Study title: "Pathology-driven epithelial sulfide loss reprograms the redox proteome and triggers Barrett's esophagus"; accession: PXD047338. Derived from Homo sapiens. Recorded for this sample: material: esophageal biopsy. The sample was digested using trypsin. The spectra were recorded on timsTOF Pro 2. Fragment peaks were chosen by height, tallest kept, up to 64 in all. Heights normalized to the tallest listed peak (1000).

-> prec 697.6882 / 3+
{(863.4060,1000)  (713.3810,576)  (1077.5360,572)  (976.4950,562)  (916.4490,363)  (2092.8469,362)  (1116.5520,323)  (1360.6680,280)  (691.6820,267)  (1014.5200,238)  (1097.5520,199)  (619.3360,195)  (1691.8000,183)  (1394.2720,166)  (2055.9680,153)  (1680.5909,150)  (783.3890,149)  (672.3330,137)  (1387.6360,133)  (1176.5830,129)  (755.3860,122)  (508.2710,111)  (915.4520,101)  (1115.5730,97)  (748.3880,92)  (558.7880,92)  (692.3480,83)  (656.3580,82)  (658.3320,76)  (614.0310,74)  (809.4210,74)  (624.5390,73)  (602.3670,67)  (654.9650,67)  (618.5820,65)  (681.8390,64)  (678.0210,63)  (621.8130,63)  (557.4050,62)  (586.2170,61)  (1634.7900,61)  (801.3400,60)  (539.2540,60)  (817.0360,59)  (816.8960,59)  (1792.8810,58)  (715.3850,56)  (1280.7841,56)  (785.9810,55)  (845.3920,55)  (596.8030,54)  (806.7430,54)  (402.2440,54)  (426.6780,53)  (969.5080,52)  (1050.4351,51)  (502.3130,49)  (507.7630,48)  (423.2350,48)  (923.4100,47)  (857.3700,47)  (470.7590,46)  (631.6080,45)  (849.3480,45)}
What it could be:
- KLTDPTGW[+15.9949]VTIDENTGSIK (prob. 75%)
Observed mass: 2090.043 Da
Fragment assignments:
b9++: 507.7630
y6: 619.3360
b6: 656.3580
b12++: 672.3330
precursor-H2O+++: 691.6820
b7: 713.3810
y7: 748.3880
y8-H2O: 845.3920
y8: 863.4060
b8: 915.4520
b17++: 916.4490
y9: 976.4950
b9: 1014.5200
y10: 1077.5360
b10-H2O: 1097.5520
b10: 1115.5730
y12-H2O: 1360.6680